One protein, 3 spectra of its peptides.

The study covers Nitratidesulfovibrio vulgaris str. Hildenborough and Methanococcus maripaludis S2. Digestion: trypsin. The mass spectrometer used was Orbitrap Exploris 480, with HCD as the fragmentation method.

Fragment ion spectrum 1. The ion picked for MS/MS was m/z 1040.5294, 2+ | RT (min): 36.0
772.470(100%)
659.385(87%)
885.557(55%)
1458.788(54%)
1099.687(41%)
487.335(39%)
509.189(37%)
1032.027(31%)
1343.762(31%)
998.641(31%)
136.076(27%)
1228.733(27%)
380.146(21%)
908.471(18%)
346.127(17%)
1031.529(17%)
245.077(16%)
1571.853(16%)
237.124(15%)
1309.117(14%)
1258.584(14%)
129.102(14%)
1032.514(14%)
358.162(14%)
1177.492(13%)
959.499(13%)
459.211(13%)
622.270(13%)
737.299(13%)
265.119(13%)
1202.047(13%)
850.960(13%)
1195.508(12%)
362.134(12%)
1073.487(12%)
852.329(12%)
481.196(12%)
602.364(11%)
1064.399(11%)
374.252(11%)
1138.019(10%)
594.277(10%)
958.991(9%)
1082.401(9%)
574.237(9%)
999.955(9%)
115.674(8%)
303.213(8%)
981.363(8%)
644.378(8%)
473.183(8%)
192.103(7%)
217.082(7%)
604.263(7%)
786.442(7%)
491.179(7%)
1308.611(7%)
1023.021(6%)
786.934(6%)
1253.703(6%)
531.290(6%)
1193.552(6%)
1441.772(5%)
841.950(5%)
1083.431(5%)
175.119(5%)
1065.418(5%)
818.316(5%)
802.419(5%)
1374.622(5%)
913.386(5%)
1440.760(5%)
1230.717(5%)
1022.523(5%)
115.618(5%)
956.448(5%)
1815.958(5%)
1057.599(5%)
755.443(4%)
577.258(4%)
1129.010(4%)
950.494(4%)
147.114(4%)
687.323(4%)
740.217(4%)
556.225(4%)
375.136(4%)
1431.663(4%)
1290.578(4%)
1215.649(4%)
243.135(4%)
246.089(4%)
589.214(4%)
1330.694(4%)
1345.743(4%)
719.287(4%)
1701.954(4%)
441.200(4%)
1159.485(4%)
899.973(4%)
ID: YTDELDDETLILGDIARK
Reliability: 0.99
Runners-up: none in contention
Peaks accounted for:
| m/z | ion |
|---|---|
| 129.102 | y1-H2O |
| 136.076 | imm Y |
| 147.114 | y1 |
| 217.082 | int TD |
| 237.124 | a2 |
| 243.135 | int EL |
| 245.077 | int DE |
| 265.119 | b2 |
| 303.213 | y2 |
| 346.127 | int TDE |
| 358.162 | int DEL |
| 362.134 | b3-H2O |
| 374.252 | y3 |
| 380.146 | b3 |
| 459.211 | int TDEL |
| 481.196 | a4 |
| 487.335 | y4 |
| 491.179 | b4-H2O |
| 509.189 | b4 |
| 594.277 | a5 |
| 602.364 | y5 |
| 604.263 | b5-H2O |
| 622.270 | b5 |
| 659.385 | y6 |
| 719.287 | b6-H2O |
| 737.299 | b6 |
| 755.443 | y7-NH3 |
| 772.470 | y7 |
| 786.442 | y14++ |
| 841.950 | y15-H2O++ |
| 850.960 | y15++ |
| 852.329 | b7 |
| 885.557 | y8 |
| 899.973 | y16-NH3++ |
| 908.471 | y16++ |
| 950.494 | y17-NH3++ |
| 958.991 | y17++ |
| 959.499 | y17++ iso1 |
| 981.363 | b8 |
| 998.641 | y9 |
| 1031.529 | p-H2O++ |
| 1032.027 | p-NH3++ |
| 1064.399 | b9-H2O |
| 1099.687 | y10 |
| 1177.492 | b10-H2O |
| 1195.508 | b10 |
| 1228.733 | y11 |
| 1290.578 | b11-H2O |
| 1343.762 | y12 |
| 1440.760 | y13-H2O |
| 1441.772 | y13-NH3 |
| 1458.788 | y13 |
| 1571.853 | y14 |
| 1815.958 | y16 |

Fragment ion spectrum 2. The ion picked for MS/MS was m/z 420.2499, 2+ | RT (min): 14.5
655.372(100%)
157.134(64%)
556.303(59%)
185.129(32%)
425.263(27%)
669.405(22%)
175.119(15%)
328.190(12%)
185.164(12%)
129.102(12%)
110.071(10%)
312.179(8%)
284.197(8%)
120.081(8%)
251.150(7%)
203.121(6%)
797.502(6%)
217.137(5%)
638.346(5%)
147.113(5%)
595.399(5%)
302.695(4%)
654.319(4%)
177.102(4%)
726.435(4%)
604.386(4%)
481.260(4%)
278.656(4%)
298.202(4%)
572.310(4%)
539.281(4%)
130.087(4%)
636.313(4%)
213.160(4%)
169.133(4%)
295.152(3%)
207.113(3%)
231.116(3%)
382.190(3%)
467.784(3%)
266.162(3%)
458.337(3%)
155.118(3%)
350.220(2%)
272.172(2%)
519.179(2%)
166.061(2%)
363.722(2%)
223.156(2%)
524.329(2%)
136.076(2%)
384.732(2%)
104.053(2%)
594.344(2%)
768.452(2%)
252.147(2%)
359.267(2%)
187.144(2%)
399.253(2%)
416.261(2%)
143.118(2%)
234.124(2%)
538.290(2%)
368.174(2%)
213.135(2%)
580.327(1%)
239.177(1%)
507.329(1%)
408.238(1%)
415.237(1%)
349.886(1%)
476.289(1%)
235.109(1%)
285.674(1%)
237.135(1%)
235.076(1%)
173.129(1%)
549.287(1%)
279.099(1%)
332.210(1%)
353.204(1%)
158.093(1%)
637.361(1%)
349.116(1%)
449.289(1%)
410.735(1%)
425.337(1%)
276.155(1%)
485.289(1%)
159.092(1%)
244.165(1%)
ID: AIVMIHR
Reliability: 0.99
Runners-up: none in contention
Peaks accounted for:
| m/z | ion |
|---|---|
| 104.053 | imm M |
| 110.071 | imm H |
| 157.134 | a2 |
| 158.093 | y1-NH3 |
| 175.119 | y1 |
| 185.129 | b2 |
| 185.164 | int IV-CO |
| 203.121 | int VM-CO |
| 213.160 | int IV |
| 223.156 | int IH-CO |
| 231.116 | int VM |
| 251.150 | int IH |
| 278.656 | y4++ |
| 284.197 | b3 |
| 295.152 | y2-NH3 |
| 312.179 | y2 |
| 328.190 | y5++ |
| 382.190 | int MIH |
| 384.732 | y6++ |
| 408.238 | y3-NH3 |
| 415.237 | b4 |
| 425.263 | y3 |
| 481.260 | int VMIH |
| 538.290 | y4-H2O |
| 539.281 | y4-NH3 |
| 556.303 | y4 |
| 638.346 | y5-NH3 |
| 655.372 | y5 |
| 768.452 | y6 |

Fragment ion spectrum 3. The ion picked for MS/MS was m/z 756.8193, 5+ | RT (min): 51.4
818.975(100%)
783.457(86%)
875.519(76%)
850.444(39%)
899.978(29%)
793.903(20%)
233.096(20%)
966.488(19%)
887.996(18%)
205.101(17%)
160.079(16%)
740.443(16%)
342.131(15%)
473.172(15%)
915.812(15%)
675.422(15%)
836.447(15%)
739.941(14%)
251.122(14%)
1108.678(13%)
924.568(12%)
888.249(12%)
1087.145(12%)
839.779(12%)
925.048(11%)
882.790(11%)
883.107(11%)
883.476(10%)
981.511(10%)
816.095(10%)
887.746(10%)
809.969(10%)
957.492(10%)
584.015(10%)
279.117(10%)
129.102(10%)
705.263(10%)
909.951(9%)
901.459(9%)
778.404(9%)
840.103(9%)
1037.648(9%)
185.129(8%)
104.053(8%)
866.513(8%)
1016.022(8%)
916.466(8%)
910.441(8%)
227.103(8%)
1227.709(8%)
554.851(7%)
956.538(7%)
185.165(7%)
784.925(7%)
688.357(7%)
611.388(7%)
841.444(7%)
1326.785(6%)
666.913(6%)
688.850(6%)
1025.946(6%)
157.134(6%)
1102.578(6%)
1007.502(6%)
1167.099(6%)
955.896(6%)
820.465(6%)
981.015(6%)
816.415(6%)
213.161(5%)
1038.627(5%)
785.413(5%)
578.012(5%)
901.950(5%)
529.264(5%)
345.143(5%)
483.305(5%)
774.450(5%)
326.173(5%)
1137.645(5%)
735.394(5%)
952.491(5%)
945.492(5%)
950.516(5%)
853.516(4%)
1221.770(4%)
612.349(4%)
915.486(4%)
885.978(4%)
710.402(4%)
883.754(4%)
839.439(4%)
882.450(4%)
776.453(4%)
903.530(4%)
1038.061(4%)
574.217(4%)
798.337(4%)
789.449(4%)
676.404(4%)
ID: MTPEDMPIDLILHTPGGLVLASEQIAIALKEHKAK
Reliability: 0.99
Runners-up: none in contention
Peaks accounted for:
| m/z | ion |
|---|---|
| 104.053 | imm M |
| 129.102 | y1-H2O |
| 157.134 | int LA-CO |
| 185.129 | int LA |
| 185.165 | int LV-CO |
| 205.101 | a2 |
| 213.161 | int LV |
| 227.103 | int PE |
| 233.096 | b2 |
| 326.173 | int PID |
| 342.131 | int PED |
| 345.143 | int SEQ |
| 473.172 | int PEDM |
| 483.305 | y4 |
| 554.851 | y10++ |
| 574.217 | b5 |
| 584.015 | y16+++ |
| 611.388 | y11++ |
| 612.349 | y5 |
| 666.913 | y12-NH3++ |
| 675.422 | y12++ |
| 705.263 | b6 |
| 710.402 | y33^5 |
| 739.941 | y13++ |
| 740.443 | y6 |
| 774.450 | y14-H2O++ |
| 783.457 | y14++ |
| 809.969 | y15-H2O++ |
| 818.975 | y15++ |
| 866.513 | y16-H2O++ |
| 875.519 | y16++ |
| 909.951 | b17++ |
| 924.568 | y8 |
| 925.048 | y17++ |
| 955.896 | y27+++ |
| 957.492 | b18-H2O++ |
| 966.488 | b18++ |
| 1016.022 | b19++ |
| 1025.946 | y29+++ |
| 1037.648 | y9 |
| 1038.627 | y20++ |
| 1087.145 | y21++ |
| 1108.678 | y10 |
| 1221.770 | y11 |

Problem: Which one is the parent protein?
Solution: ClpP class serine protease (MMP0023, Q6M194, Methanococcus maripaludis).

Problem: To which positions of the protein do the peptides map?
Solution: AIVMIHR (44-50), MTPEDMPIDLILHTPGGLVLASEQIAIALKEHKAK (79-113), YTDELDDETLILGDIARK (167-184).

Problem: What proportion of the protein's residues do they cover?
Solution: Coverage = 60/274 residues = 22%.